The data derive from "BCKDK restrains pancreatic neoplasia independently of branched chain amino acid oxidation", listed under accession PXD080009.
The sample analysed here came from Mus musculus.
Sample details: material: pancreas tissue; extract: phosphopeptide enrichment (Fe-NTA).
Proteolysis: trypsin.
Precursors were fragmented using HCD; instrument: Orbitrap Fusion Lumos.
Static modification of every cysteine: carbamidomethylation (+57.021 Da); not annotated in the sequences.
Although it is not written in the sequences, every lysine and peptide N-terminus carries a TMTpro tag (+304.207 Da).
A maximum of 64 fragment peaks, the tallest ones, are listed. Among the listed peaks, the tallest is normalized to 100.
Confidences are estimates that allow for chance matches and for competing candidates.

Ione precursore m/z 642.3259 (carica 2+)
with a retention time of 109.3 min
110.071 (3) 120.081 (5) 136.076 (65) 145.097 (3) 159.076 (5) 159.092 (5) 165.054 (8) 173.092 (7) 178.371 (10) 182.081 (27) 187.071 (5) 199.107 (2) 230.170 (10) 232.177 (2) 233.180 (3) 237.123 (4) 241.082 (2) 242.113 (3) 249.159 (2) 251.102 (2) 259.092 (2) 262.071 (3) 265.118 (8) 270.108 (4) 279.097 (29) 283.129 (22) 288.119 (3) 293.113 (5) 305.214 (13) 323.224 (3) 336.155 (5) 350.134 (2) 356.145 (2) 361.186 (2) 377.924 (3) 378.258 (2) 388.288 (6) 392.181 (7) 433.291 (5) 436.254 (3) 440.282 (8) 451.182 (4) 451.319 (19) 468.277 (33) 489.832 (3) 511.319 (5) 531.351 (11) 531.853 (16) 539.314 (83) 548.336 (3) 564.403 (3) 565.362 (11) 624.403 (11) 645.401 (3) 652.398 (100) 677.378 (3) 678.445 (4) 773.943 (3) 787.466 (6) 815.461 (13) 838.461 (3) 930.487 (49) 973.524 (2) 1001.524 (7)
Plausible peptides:
* YALYDATY - firm
Elemental formula: C55[13C]7H87N9[15N]2O18
Theoretical neutral mass: 1282.6406 Da
Bonds covered: 7 of 7
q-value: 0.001
Specificity: one end was not made by the enzyme
Annotation: 182.081 (y1); 283.129 (y2); 468.277 (b1); 539.314 (b2); 652.398 (b3); 815.461 (b4); 930.487 (b5); 1001.524 (b6); 265.118 (y2-H2O); 336.155 (y3-H2O); 451.182 (y4-H2O); 440.282 (a1); 511.319 (a2); 624.403 (a3); 787.466 (a4); 973.524 (a6); 145.097 (int AT-CO); 159.076 (int DA-CO); 173.092 (int AT); 187.071 (int DA); 251.102 (int YD-CO); 270.108 (int DAT-H2O); 279.097 (int YD); 288.119 (int DAT); 350.134 (int YDA); 392.181 (int LYD); 136.076 (Imm-Y); 305.214 (cleaved tag)